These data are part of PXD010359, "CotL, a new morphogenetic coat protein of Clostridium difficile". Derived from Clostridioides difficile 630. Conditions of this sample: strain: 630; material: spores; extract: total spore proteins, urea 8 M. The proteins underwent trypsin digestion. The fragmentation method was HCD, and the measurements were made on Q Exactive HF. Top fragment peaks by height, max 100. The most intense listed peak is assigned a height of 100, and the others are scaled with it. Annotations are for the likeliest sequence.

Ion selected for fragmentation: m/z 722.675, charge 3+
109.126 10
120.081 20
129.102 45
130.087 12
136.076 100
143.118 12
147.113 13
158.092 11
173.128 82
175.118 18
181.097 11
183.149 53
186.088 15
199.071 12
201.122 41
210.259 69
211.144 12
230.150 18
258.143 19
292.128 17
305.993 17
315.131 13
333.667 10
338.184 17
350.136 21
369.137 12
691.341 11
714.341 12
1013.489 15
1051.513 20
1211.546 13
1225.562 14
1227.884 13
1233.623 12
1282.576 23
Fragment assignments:
175.118 y1
338.184 y2
1051.513 y7
1211.546 y8
1282.576 y9
691.341 y10²⁺
201.122 b2
714.341 b7
158.092 y1-NH3
173.128 a2
186.088 internal AN
315.131 internal ANE
136.076 Imm-Y
Top candidate: TVANEAQAVAC[Carbamidomethyl]GYWH[Carbamidomethyl]LYR, 35%; else another sequence or form, 65%
Precursor neutral mass: 2165.003 Da